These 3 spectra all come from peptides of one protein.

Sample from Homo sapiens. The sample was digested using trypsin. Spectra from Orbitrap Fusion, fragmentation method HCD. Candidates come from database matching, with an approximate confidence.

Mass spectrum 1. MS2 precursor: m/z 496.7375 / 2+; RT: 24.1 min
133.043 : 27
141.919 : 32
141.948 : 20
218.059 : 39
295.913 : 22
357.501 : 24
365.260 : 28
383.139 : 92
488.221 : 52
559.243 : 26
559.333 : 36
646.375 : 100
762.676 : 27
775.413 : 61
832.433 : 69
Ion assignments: 365.260 (y(3)), 559.333 (y(5)), 646.375 (y(6)), 775.413 (y(7)), 832.433 (y(8)), 218.059 (b(2)), 133.043 (a(1)), 488.221 (p-17^2+)
Best hit: C(+57.02)GESGHLAR(+6.02) (near certain, 99%)

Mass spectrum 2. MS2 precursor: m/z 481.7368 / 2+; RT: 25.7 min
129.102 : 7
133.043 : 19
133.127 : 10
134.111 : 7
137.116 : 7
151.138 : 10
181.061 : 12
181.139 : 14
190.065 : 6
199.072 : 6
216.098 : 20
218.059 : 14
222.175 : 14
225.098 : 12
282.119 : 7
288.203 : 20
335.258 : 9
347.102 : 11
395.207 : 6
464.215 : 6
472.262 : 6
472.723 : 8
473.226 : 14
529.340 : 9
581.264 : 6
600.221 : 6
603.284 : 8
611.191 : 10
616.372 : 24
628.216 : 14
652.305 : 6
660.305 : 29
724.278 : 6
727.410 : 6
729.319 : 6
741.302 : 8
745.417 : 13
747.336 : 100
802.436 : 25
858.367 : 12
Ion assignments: 151.138 (y(1)), 222.175 (y(2)), 335.258 (y(3)), 529.340 (y(5)), 616.372 (y(6)), 745.417 (y(7)), 802.436 (y(8)), 218.059 (b(2)), 347.102 (b(3)), 628.216 (b(6)), 741.302 (b(7)), 133.127 (y(1)-18), 134.111 (y(1)-17), 727.410 (y(7)-18), 133.043 (a(1)), 190.065 (a(2)), 600.221 (a(6)), 473.226 (p-17^2+), 282.119 (int SGH), 395.207 (int SGHL)
Best hit: C(+57.02)GESGHLAK(+4.03) (near certain, 99%)

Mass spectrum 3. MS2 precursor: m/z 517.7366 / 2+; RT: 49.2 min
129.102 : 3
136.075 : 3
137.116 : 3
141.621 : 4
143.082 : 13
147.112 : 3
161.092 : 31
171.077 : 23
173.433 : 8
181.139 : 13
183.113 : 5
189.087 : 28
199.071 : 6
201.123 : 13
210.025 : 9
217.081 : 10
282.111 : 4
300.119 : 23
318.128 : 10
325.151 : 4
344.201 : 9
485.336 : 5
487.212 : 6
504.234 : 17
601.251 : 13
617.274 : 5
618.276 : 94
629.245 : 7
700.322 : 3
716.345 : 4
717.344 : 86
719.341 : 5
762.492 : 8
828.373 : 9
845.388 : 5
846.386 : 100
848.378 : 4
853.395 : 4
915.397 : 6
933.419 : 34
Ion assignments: 181.139 (y(1)), 344.201 (y(2)), 504.234 (y(3)), 618.276 (y(4)), 717.344 (y(5)), 846.386 (y(6)), 933.419 (y(7)), 189.087 (b(2)), 318.128 (b(3)), 601.251 (y(4)-17), 700.322 (y(5)-17), 828.373 (y(6)-18), 171.077 (b(2)-18), 300.119 (b(3)-18), 161.092 (a(2)), 199.071 (int SE-18), 217.081 (int SE), 136.075 (Imm-Y)
Best hit: TSEVNC(+57.02)YR(+6.02) (near certain, 99%)

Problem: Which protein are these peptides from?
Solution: CCHC-type zinc finger nucleic acid binding protein (CNBP, P62633).

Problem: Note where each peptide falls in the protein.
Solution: CGESGHLAK (57-65), TSEVNCYR (153-160), CGESGHLAR (161-169).

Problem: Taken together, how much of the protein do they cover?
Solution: The peptides include 26 of the 177 residues of the protein (15%).